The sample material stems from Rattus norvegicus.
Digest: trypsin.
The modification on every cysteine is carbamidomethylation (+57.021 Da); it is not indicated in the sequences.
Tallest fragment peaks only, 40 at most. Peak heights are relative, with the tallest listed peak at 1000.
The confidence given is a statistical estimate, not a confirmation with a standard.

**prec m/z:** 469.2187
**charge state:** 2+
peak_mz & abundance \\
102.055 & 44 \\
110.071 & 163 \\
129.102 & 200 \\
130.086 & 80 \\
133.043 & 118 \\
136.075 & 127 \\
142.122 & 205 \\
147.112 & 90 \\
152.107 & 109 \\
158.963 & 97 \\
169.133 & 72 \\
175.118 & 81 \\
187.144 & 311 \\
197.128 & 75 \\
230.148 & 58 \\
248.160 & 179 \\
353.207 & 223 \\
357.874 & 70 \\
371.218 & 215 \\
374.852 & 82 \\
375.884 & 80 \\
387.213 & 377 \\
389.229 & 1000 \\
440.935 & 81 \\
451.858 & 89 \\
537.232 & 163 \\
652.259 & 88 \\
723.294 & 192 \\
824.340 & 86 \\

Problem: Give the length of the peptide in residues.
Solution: Length: 8 residues.

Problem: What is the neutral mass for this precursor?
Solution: With 1.00728 as the proton mass, (m/z − 1.00728) × 2 = 936.423 Da.

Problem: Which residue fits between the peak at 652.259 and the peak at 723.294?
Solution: The residue matching the gap of 71.035 is alanine (A), residue mass 71.037.

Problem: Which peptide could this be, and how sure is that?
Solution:
* LTADCETK, 99%

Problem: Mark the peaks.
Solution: {"187.144": "a2+", "129.102": "y1-H2O+", "723.294": "y6+", "248.160": "y2+", "537.232": "y4+", "133.043": "immonium C(cam)", "147.112": "y1+", "652.259": "y5+", "824.340": "y7+", "130.086": "y1-NH3+", "197.128": "b2-H2O+", "230.148": "y2-H2O+", "102.055": "immonium E"}